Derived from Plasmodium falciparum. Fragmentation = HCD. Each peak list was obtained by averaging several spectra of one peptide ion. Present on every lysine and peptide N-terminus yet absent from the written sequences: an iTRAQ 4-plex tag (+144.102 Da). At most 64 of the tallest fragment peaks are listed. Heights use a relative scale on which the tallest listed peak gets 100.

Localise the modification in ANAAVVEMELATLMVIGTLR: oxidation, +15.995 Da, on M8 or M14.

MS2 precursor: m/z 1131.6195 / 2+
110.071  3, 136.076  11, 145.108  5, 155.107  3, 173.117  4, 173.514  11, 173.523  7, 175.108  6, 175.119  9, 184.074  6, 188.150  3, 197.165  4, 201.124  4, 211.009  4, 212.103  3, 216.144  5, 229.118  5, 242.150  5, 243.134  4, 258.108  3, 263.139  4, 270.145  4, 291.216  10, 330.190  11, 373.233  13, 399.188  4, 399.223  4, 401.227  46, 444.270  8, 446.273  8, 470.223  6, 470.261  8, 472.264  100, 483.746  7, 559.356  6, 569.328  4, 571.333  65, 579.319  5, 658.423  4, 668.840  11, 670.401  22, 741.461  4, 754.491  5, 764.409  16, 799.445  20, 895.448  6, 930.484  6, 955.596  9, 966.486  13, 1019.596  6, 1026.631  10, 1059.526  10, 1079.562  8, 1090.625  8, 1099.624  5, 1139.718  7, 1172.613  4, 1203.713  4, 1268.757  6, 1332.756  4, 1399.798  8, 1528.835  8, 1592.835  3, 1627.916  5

M14 bears the modification, and the peptide is ANAAVVEMELATLM[Oxidation]VIGTLR. A modification at M14 accounts for y9+ at 1019.596, b9+ at 1059.526 and y10+ at 1090.625, whereas one at M8 does not.

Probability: 0.99
Explained peaks:
145.108,whole tag
175.119,y1+
188.150,a1+
201.124,internal VE-CO
216.144,b1+
229.118,internal VE
242.150,internal AAV
243.134,internal EL
330.190,b2+
373.233,a3+
399.223,internal AVVE
401.227,b3+
444.270,a4+
446.273,y4+
472.264,b4+
559.356,y5+
571.333,b5+
658.423,y6+
670.401,b6+
741.461,y7-CH4SO+
799.445,b7+
930.484,b8+
955.596,y9-CH4SO+
1019.596,y9+
1026.631,y10-CH4SO+
1059.526,b9+
1090.625,y10+
1099.624,prec-CH4SO++
1139.718,y11-CH4SO+
1172.613,b10+
1203.713,y11+
1268.757,y12-CH4SO+
1332.756,y12+
1399.798,y13-CH4SO+
1528.835,y14-CH4SO+
1592.835,y14+
1627.916,y15-CH4SO+